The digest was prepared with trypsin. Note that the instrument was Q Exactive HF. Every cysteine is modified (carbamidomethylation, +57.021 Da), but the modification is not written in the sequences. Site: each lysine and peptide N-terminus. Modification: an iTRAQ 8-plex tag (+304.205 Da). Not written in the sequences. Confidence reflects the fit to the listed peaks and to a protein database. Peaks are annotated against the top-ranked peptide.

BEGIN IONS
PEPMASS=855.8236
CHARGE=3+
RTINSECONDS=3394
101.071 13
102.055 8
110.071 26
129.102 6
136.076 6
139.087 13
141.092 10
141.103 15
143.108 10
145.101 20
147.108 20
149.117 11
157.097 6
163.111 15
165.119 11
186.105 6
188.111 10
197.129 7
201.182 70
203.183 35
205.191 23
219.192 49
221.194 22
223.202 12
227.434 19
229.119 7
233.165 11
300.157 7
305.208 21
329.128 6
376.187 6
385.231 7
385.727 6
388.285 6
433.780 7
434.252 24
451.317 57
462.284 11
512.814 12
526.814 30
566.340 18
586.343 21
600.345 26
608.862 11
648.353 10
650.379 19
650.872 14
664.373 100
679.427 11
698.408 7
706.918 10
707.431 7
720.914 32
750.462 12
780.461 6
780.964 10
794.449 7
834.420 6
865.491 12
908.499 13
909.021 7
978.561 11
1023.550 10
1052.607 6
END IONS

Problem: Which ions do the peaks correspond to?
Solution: y1 at 451.317 | y2 at 566.340 | y3 at 679.427 | y4 at 750.462 | y5 at 865.491 | y6 at 978.561 | b1 at 434.252 | b2(2+) at 433.780 | b3(2+) at 462.284 | b4 at 1052.607 | b4(2+) at 526.814 | b5(2+) at 600.345 | b6(2+) at 664.373 | b7(2+) at 720.914 | b8(2+) at 794.449 | b10(2+) at 908.499 | internal FLD at 376.187 | Imm-Q at 101.071 | Imm-E at 102.055

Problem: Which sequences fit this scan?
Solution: EKGEFQLFLDALDK (prob. 0.99)

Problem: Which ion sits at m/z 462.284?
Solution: m/z 462.284 represents b3(2+), namely the first 3 residues (EKG), charge 2+.